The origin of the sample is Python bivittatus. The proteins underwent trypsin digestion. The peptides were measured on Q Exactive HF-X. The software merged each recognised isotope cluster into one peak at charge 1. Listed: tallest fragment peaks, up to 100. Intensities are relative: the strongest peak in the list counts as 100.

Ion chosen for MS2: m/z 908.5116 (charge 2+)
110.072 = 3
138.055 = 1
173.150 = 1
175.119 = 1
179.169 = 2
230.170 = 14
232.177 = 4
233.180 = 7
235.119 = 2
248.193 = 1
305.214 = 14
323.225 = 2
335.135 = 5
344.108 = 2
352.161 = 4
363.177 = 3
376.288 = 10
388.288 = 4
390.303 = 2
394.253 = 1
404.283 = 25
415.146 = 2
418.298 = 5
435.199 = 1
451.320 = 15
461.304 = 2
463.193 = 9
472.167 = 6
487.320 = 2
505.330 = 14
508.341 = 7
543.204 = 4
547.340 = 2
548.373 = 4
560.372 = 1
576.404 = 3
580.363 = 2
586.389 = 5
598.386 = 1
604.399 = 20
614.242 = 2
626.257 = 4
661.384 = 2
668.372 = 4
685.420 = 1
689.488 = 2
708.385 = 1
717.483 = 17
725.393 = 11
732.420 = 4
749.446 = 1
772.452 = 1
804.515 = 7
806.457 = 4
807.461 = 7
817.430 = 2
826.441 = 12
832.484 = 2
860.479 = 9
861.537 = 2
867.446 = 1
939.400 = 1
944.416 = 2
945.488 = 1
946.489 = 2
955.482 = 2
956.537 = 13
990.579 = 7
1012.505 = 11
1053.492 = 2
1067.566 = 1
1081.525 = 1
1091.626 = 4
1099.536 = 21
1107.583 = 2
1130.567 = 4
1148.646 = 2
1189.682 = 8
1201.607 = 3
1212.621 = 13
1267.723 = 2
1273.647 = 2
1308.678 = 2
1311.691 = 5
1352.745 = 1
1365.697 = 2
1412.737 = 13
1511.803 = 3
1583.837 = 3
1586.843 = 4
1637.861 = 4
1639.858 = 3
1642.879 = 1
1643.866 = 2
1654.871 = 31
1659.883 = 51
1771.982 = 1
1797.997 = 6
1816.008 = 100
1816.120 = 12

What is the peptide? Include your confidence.
#1 [TMTpro]-VTVISGETGC[Carbamidomethyl]GK[TMTpro] (very high, 99%)

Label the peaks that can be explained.
prec+	1816.008
b1+	404.283
y8+	1099.536
b3+	604.399
b4+	717.483
y1+	451.320
b2+	505.330
tag ion	305.214
y9+	1212.621
y11+	1412.737
y5+	826.441
y4+	725.393
y7+	1012.505
a1+	376.288
y2+	508.341
b5+	804.515
b7+	990.579
b3-H2O+	586.389
y10+	1311.691
y3+	668.372
b8+	1091.626
a3+	576.404
y6+	955.482
b10+	1308.678
b2-H2O+	487.320
b9+	1148.646
a4+	689.488
b6+	861.537
b11+	1365.697
y8-H2O+	1081.525

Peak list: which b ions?
b1, b2, b3, b4, b5, b6, b7, b8, b9, b10 and b11.

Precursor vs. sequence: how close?
m/z (calc) = 908.5101; error = +1.6 ppm.